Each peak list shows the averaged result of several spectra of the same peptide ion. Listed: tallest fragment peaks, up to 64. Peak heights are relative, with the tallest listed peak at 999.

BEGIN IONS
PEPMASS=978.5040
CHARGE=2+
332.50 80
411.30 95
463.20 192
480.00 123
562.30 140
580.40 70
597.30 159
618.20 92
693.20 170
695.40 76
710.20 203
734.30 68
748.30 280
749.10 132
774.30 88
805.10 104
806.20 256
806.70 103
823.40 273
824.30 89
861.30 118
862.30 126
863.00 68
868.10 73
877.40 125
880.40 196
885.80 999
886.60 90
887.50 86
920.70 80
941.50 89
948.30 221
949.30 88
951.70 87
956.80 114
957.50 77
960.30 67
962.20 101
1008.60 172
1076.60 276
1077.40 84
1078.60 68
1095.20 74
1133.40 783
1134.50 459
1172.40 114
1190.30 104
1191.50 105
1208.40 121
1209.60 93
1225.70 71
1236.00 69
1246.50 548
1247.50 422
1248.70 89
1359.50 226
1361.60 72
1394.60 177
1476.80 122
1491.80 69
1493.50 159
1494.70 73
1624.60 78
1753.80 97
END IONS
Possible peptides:
1. DAPQNAIIGGASLWVMQGK - 0.99
Monoisotopic mass: 1954.9935 Da
Bond coverage: 11 of 18
Order not fixed by the main ion series: D1-A2, P3-A6, G10-A11, Q17-K19
Peak assignments: 463.20 y4 | 562.30 y5 | 580.40 b6-NH3 | 597.30 b6 | 693.20 b7-NH3 | 710.20 b7 | 748.30 y6 | 806.20 b8-NH3 | 823.40 b8 | 824.30 b8+i | 861.30 y7 | 862.30 b9-H2O | 880.40 b9 | 885.80 y17(2+) | 948.30 y8 | 949.30 y8+i | 1008.60 b11 | 1076.60 y10 | 1133.40 y11 | 1134.50 y11+i | 1191.50 b13-NH3 | 1208.40 b13 | 1209.60 b13+i | 1246.50 y12 | 1247.50 y12+i | 1359.50 y13 | 1394.60 b14 | 1476.80 b15-NH3 | 1493.50 b15 | 1494.70 b15+i | 1624.60 b16

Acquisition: Sample species: Escherichia coli. The fragmentation method was CID. Expect fragment mass errors of up to 0.5 m/z.